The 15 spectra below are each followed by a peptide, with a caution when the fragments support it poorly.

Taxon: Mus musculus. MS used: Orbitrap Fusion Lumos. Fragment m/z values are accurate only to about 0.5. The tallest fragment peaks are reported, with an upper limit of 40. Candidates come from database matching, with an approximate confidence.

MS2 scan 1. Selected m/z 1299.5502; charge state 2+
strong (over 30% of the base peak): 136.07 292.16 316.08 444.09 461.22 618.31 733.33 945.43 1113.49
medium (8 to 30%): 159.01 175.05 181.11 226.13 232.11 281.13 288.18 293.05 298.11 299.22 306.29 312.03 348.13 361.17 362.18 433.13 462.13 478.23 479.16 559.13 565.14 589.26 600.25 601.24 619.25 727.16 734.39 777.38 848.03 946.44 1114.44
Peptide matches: unidentified

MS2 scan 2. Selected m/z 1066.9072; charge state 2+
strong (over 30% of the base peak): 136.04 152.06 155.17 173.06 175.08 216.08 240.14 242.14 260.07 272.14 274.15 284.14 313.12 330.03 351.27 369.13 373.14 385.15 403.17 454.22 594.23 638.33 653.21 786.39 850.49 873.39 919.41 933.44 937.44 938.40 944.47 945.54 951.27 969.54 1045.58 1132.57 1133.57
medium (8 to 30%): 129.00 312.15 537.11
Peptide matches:
* SATLS[+79.9663]STES[+79.9663]TASGM[+15.9949]QDEVR	very weak, 15%
* SATLSS[+79.9663]TES[+79.9663]TASGM[+15.9949]QDEVR	very weak, 15%
* SATLSSTES[+79.9663]T[+79.9663]ASGM[+15.9949]QDEVR	very weak, 10%
* SATLSST[+79.9663]ES[+79.9663]TASGM[+15.9949]QDEVR	very weak, 5%
Positional isomers that this scan does not fully resolve.
Interpreted peaks under the best match:
129.00: y2-17^2 or y2-18^2
175.08: y1
242.14: b3-18
260.07: b3
274.15: y2
373.14: b4
403.17: y3
850.49: y7
937.44: y8 or y16^2

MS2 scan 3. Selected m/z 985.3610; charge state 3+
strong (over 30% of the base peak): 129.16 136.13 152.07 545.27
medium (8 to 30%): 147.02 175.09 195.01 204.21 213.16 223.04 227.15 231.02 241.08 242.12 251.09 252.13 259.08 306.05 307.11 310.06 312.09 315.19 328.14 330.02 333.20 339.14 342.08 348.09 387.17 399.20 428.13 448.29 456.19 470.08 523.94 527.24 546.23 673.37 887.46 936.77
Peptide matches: none found

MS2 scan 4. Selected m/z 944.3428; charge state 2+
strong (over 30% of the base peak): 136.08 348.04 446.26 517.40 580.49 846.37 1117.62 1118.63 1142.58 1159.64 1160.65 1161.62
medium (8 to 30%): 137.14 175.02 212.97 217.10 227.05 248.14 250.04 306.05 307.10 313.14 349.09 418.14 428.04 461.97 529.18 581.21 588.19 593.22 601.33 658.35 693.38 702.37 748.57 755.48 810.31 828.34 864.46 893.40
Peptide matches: no peptide assigned

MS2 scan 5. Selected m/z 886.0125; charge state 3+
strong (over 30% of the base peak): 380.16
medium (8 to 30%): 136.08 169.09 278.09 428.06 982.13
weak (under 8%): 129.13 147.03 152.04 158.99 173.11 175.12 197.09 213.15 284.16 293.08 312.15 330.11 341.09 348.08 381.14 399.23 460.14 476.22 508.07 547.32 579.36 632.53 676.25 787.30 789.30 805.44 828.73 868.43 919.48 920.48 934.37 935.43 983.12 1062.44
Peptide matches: no confident match

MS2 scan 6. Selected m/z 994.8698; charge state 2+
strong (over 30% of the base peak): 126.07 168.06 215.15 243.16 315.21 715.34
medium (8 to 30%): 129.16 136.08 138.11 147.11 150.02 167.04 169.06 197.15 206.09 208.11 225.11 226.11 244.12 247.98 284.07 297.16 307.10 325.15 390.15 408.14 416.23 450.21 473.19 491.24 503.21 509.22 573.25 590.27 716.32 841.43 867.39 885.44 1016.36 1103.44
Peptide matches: unassigned

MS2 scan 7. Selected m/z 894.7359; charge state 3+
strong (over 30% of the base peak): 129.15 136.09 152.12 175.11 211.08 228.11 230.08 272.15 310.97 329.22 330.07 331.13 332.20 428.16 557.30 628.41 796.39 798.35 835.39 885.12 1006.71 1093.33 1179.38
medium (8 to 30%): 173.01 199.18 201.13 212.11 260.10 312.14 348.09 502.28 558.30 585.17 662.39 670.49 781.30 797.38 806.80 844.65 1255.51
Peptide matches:
* VQTASSIEVGVEEPASSDS[+79.9663]GDERPR	weak, 45%
* VQTASSIEVGVEEPASS[+79.9663]DSGDERPR	very weak, 25%
* VQTASSIEVGVEEPAS[+79.9663]SDSGDERPR	very weak, 25%
Positional isomers that this scan does not fully resolve.
Interpreted peaks under the best match:
175.11: y1
211.08: b2-17
228.11: b2
272.15: y2
329.22: b3
428.16: y3
557.30: y4
628.41: y12-98^2
798.35: y7-98 or b8-18
806.80: y14^2 or y15-98^2
835.39: y16-98^2
885.12: b18-18^2 or y17-98^2
1255.51: y12-98

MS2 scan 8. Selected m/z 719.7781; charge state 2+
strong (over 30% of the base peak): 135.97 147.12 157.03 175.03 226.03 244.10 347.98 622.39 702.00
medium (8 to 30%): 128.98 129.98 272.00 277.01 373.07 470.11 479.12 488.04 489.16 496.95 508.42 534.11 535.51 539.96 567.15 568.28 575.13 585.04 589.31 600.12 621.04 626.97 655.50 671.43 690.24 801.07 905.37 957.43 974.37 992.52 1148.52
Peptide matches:
* SSSSSSQS[+79.9663]SHSYK	very weak, 35%
* SSSSSS[+79.9663]QSSHSYK	very weak, 20%
* SSSSSSQSSHS[+79.9663]YK	very weak, 15%
* SSSSSSQSS[+79.9663]HSYK	very weak, 15%
Positional isomers that this scan does not fully resolve.
Interpreted peaks under the best match:
128.98: y1-18
135.97: imm Y
147.12: y1 or a2
157.03: b2-18
175.03: b2
244.10: b3-18
496.95: y9-98^2
534.11: y4
589.31: y10^2
621.04: y5
690.24: y6-98
905.37: b9 or y8-98
992.52: y9-98

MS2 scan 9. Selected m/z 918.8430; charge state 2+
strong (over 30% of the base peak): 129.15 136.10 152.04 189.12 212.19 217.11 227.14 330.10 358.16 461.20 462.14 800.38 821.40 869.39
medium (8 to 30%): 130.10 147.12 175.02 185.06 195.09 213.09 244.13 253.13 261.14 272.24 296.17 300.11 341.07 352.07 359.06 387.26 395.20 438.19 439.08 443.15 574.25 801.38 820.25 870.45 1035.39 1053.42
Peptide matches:
* SET[+79.9663]SSNPSS[+79.9663]PEICPNK	very weak, 30%
* SETSS[+79.9663]NPSS[+79.9663]PEICPNK	very weak, 20%
* SETS[+79.9663]SNPSS[+79.9663]PEICPNK	very weak, 20%
* SET[+79.9663]SSNPS[+79.9663]SPEICPNK	very weak, 5%
Positional isomers that this scan does not fully resolve.
Interpreted peaks under the best match:
129.15: y1-18
147.12: y1
189.12: a2
217.11: b2
244.13: y2-17
261.14: y2
300.11: b3-98
341.07: y3-17
358.16: y3
359.06: y3 isotope
387.26: b4-98
443.15: y4-18
461.20: y4
462.14: y4 isotope
574.25: y5
800.38: y7
801.38: y7 isotope
869.39: y8-98
870.45: y8-98 isotope
1053.42: y10-98

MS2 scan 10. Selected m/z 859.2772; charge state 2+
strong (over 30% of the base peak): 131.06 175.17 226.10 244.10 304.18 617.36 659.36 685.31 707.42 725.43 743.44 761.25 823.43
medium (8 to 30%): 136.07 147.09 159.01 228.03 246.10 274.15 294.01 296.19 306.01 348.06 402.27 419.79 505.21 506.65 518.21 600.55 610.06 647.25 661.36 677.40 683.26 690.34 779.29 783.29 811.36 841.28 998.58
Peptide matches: none found

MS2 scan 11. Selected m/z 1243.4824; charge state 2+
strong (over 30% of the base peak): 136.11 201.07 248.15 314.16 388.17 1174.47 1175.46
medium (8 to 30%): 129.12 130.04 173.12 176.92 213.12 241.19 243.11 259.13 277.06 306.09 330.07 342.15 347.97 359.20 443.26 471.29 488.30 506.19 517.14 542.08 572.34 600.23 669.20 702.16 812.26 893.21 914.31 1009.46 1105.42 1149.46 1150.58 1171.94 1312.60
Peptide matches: none found

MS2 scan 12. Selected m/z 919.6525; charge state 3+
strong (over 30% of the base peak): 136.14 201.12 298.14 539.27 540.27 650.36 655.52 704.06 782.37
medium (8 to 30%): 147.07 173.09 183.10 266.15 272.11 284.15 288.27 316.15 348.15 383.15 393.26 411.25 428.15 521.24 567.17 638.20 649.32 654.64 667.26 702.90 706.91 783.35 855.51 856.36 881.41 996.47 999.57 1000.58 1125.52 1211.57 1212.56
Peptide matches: unidentified

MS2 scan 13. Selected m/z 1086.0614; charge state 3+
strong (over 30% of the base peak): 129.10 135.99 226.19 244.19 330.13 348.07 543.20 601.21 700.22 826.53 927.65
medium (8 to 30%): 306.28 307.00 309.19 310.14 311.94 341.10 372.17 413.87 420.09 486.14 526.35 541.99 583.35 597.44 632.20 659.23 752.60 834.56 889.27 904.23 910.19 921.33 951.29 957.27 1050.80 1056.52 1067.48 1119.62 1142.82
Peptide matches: unassigned

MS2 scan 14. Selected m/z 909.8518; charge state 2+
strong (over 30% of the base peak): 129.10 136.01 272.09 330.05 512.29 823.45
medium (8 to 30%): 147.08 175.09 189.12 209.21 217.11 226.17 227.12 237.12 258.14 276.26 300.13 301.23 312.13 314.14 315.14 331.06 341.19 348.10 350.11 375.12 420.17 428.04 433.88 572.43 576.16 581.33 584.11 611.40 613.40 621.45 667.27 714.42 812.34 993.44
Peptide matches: unknown

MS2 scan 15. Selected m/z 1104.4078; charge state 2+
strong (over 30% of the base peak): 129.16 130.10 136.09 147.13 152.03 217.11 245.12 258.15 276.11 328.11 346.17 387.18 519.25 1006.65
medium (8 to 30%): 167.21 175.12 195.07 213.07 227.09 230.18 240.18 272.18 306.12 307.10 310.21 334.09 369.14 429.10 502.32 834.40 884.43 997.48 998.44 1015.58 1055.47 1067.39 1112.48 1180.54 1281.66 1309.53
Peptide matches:
* DETFGEYRS[+79.9663]LES[+79.9663]DNEEK	very strong, 98%
Interpreted peaks:
129.16: y1-18
136.09: imm Y
147.13: y1
217.11: a2
227.09: b2-18
245.12: b2
258.15: y2-18
276.11: y2
328.11: b3-18
346.17: b3
387.18: y3-18
502.32: y4-17
519.25: y4
1055.47: prec-98^2
1067.39: b9-98
1112.48: y9-98
1180.54: b10-98
1309.53: b11-98